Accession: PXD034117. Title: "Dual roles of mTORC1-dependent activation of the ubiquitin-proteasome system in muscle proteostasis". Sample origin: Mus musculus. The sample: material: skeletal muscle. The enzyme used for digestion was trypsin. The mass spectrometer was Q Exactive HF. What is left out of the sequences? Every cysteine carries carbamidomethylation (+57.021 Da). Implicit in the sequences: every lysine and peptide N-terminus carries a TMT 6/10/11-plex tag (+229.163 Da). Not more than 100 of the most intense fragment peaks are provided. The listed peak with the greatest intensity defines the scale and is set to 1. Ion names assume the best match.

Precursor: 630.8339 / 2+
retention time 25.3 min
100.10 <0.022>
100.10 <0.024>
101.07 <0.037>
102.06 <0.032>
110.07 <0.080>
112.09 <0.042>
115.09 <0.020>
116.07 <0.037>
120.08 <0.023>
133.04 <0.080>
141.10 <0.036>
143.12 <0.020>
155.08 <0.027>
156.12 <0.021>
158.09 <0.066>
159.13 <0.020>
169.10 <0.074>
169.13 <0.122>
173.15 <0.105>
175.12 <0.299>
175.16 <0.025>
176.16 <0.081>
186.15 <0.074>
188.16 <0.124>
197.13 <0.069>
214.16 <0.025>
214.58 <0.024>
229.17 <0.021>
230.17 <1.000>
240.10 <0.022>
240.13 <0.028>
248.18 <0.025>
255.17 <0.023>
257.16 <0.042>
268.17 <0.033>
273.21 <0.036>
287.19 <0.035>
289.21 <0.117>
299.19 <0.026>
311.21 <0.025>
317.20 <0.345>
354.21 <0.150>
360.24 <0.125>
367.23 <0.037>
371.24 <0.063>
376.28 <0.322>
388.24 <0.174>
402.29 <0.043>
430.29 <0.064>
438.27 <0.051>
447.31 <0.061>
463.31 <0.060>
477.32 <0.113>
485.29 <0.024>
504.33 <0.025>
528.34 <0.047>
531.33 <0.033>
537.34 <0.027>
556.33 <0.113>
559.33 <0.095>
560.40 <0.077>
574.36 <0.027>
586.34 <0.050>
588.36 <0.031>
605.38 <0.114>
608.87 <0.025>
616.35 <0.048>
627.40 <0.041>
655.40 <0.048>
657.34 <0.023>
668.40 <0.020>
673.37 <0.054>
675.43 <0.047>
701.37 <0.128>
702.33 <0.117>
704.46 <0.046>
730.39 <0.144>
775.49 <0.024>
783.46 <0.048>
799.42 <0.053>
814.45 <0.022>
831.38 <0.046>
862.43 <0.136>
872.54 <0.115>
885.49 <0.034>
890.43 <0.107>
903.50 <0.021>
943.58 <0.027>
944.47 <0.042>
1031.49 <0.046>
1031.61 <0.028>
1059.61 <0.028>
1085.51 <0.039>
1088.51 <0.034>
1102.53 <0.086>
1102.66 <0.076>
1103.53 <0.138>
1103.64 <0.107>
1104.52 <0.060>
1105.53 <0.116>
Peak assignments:
- 102.06: imm E
- 112.09: imm R-NH3
- 133.04: imm C(cam)
- 158.09: y1-NH3
- 175.12: y1
- 230.17: tag ion
- 257.16: y2-NH3
- 289.21: a1
- 317.20: b1
- 354.21: y3-NH3
- 371.24: y3
- 402.29: a2
- 430.29: b2
- 531.33: a3
- 559.33: b3
- 588.36: a4
- 616.35: b4
- 673.37: b5
- 702.33: y7
- 730.39: b6
- 831.38: y8
- 862.43: a7
- 890.43: b7
- 944.47: y9
Putative IDs:
1. SLEGGGCPVR | 0.99
Molecular formula: C49[13C]4H90N15[15N]O17S
Share of listed intensity explained: 43%
Backbone bonds with an ion: 8 of 9
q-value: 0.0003
From protein: FH1/FH2 domain-containing protein 1 (Fhod1, Q6P9Q4)
Organism: Mus musculus